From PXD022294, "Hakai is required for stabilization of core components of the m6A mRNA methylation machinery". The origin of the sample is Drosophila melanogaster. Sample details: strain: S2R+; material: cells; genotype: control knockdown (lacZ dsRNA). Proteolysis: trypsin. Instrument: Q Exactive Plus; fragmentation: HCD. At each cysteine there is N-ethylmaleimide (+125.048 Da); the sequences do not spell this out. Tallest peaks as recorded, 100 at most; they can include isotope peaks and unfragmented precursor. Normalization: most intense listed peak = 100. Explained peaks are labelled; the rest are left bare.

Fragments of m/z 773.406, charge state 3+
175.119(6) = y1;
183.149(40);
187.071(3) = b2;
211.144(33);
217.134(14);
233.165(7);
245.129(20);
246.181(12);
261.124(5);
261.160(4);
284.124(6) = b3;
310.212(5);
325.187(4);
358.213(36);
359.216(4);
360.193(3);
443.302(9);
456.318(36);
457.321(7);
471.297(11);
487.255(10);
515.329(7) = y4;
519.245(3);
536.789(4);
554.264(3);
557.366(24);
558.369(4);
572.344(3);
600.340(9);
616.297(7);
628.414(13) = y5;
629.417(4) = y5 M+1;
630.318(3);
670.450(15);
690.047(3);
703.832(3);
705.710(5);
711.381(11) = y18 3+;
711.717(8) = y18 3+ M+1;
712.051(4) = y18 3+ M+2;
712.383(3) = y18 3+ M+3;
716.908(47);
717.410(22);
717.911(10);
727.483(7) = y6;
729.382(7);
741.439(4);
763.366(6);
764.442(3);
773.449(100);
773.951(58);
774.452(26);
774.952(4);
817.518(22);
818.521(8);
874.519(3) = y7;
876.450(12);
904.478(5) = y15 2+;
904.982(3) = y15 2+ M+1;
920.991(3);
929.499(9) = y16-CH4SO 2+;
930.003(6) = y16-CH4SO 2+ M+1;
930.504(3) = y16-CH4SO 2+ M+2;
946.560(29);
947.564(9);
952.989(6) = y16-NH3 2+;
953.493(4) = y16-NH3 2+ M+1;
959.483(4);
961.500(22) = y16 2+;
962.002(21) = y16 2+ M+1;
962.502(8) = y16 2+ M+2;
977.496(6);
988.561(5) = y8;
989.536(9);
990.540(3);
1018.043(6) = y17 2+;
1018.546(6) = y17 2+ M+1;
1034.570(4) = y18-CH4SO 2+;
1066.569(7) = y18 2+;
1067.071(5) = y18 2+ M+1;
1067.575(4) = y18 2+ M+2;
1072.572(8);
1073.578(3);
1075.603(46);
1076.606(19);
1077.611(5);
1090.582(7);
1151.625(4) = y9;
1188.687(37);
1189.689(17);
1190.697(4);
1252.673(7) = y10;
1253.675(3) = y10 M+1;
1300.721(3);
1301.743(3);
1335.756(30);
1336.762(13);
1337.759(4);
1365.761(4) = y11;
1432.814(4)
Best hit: ADPINSAFHLTYNM[Oxidation]VLNLLR
Est. probability: 90%
PTMs: oxidation on M14
Elemental formula: C104H164N28O30S
Explained intensity: 19%
Backbone bonds with an ion: 13 of 19
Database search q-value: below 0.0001
Source protein: RNA helicase (Mtr4, Q9Y134)
Position in protein: 572-591
Organism: Drosophila melanogaster
Measured neutral mass: 2317.196 Da
Order taken from the database: A1-D2, S6-H9, N17-L19